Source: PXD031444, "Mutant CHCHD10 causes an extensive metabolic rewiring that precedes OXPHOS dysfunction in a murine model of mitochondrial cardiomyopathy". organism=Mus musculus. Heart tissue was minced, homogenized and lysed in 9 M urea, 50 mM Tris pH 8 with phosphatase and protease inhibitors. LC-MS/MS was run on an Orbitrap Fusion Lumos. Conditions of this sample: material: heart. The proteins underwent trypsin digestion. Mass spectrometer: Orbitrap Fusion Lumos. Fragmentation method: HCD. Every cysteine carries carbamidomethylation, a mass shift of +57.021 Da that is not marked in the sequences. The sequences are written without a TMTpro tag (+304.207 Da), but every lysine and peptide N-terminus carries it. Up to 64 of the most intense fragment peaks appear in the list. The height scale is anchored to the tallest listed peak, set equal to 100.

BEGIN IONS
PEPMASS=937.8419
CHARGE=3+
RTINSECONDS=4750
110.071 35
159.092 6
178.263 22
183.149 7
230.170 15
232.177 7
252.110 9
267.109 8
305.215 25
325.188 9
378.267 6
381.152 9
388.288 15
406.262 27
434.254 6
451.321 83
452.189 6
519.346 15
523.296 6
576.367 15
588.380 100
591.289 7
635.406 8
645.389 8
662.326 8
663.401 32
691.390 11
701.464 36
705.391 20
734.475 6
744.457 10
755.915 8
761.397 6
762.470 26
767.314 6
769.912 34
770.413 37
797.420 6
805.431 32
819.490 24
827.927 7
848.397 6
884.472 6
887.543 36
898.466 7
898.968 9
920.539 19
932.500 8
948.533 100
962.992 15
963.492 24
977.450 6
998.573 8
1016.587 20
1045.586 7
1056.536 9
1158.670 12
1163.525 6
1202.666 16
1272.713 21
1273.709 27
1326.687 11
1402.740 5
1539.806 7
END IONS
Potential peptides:
1. TLGSVGEPINHEAWEWLHK	firm
PTMs: only the fixed ones
Monoisotopic mass: 2810.5001 Da
Precursor mass error: +1.3 ppm
Bonds covered: 18 of 18
Organism: Mus musculus
What each peak is:
ion	m/z
imm H	110.071
imm W	159.092
internal NH	252.110
internal HE	267.109
cleaved tag	305.215
internal PIN	325.188
a1	378.267
internal NHE	381.152
b1	406.262
y1	451.321
internal NHEA	452.189
b2	519.346
b3	576.367
y2	588.380
internal PINHE	591.289
a4	635.406
b4-H2O	645.389
internal PINHEA	662.326
b4	663.401
y3	701.464
b11 2+	705.391
a5	734.475
b5-H2O	744.457
b12-NH3 2+	761.397
b5	762.470
b12 2+	769.912
y9 2+	770.413
b13 2+	805.431
b6	819.490
y4	887.543
b14 2+	898.466
b14 2+ M+1	898.968
a7	920.539
y12 2+	932.500
b7	948.533
b15 2+	962.992
b15 2+ M+1	963.492
y5-H2O	998.573
y5	1016.587
b8	1045.586
b9	1158.670
y6	1202.666
b10	1272.713
y7	1273.709
y8	1402.740
y9	1539.806